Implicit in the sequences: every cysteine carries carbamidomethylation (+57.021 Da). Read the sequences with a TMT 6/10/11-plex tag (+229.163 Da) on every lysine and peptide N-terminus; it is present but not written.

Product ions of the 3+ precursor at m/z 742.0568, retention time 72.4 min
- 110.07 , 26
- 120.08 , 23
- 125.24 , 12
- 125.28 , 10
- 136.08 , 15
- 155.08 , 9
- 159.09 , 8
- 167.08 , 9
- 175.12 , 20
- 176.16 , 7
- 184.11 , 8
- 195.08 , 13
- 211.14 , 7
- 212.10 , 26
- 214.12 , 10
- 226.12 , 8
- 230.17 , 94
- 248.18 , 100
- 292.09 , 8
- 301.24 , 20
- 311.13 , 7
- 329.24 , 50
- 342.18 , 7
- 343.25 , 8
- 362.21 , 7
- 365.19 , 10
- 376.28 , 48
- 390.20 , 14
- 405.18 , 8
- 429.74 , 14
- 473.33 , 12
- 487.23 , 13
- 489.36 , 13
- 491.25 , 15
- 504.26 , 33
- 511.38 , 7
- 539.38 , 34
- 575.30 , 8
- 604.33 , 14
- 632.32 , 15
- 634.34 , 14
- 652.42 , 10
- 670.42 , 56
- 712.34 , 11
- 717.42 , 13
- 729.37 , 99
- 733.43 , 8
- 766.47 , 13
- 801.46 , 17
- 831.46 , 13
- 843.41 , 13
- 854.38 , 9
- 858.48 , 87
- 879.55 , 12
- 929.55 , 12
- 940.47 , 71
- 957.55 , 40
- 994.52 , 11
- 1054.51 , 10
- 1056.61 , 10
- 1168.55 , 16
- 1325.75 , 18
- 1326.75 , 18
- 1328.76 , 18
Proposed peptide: VPIMMGVVNNPNPGAPTMR - confident
Chemical formula: C93[13C]4H163N26[15N]O26S3
Calculated monoisotopic mass: 2223.1529 Da
Explained intensity: 60%
Measured neutral mass: 2223.149 Da
Annotated peaks:
PG internal	155.08
y1	175.12
NP-CO internal	184.11
PI internal	211.14
NP internal	212.10
VN internal	214.12
PGA internal	226.12
tag ion	230.17
a1	301.24
b1	329.24
PIM internal	342.18
y7^2+	365.19
y4-NH3	487.23
y4	504.26
a3	511.38
b3	539.38
y5	575.30
y6	632.32
b4	670.42
y7-NH3	712.34
y7	729.37
b5	801.46
y8	843.41
b6	858.48
a7	929.55
y9	940.47
b7	957.55
y10	1054.51
b8	1056.61
y11	1168.55

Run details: The biological material was derived from Gadus morhua. Sample conditions: material: liver. Digestion was done with trypsin. Spectra were acquired by HCD fragmentation; the instrument was Q Exactive.